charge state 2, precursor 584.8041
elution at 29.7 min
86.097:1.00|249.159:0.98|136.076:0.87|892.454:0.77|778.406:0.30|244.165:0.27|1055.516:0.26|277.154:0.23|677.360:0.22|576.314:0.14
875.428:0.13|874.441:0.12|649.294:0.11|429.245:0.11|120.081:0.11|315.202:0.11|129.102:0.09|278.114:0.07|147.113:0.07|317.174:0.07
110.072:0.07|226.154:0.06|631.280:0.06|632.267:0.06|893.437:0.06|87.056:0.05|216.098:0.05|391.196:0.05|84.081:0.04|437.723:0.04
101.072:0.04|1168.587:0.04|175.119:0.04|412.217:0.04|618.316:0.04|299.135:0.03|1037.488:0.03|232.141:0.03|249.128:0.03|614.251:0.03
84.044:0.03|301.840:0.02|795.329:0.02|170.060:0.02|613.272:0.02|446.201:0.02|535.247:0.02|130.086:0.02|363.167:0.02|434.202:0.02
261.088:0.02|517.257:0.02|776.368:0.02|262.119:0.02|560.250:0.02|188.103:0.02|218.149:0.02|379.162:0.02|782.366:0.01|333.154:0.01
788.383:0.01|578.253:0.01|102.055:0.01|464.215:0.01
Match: IYNTTFNAPK (high)
PTMs: none
Theoretical neutral mass: 1167.5924 Da
Mass error: +1.0 ppm
Intensity explained: 86%
Backbone bonds with an ion: 9 of 9
Protein: GTP:AMP phosphotransferase, mitochondrial (ADK2, A0A8S8ZYV3)
Taxon: Sordaria macrospora
Order not fixed by the main ion series: none
Explained peaks:
86.097:1.00 <imm. L/I>|249.159:0.98 <a_2>|136.076:0.87 <imm. Y>|892.454:0.77 <y_8>|778.406:0.30 <y_7>|244.165:0.27 <y_2>|1055.516:0.26 <y_9>|277.154:0.23 <b_2>|677.360:0.22 <y_6>|576.314:0.14 <y_5>
875.428:0.13 <y_8-NH3>|874.441:0.12 <y_8-H2O>|649.294:0.11 <?>|429.245:0.11 <y_4>|120.081:0.11 <imm. F>|315.202:0.11 <y_3>|129.102:0.09 <y_1-H2O>|278.114:0.07 <internal YN>|147.113:0.07 <y_1>|317.174:0.07 <?>
110.072:0.07 <?>|226.154:0.06 <y_2-H2O>|631.280:0.06 <?>|632.267:0.06 <?>|893.437:0.06 <?>|87.056:0.05 <imm. N>|216.098:0.05 <internal NT>|391.196:0.05 <b_3>|84.081:0.04 <imm. K-NH3>|437.723:0.04 <y_8-H2O 2+>
101.072:0.04 <?>|1168.587:0.04 <?>|175.119:0.04 <?>|412.217:0.04 <y_4-NH3>|618.316:0.04 <?>|299.135:0.03 <?>|1037.488:0.03 <?>|232.141:0.03 <?>|249.128:0.03 <?>|614.251:0.03 <?>
84.044:0.03 <?>|301.840:0.02 <?>|795.329:0.02 <?>|170.060:0.02 <?>|613.272:0.02 <?>|446.201:0.02 <?>|535.247:0.02 <?>|130.086:0.02 <y_1-NH3>|363.167:0.02 <internal TFN>|434.202:0.02 <internal TFNA>
261.088:0.02 <?>|517.257:0.02 <?>|776.368:0.02 <?>|262.119:0.02 <internal FN>|560.250:0.02 <?>|188.103:0.02 <internal NT-CO>|218.149:0.02 <?>|379.162:0.02 <internal YNT>|782.366:0.01 <?>|333.154:0.01 <internal FNA>
788.383:0.01 <?>|578.253:0.01 <?>|102.055:0.01 <?>|464.215:0.01 <internal NTTF>

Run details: Sampled organism(s): Sordaria macrospora. Recorded for this sample: strain: R19027 (wild type); genotype: wild type; genome: PRJNA391581; material: mycelium; time: 7 days; medium: BMM liquid medium; method: trypsin digestion, pH 8. The enzyme used for digestion was trypsin.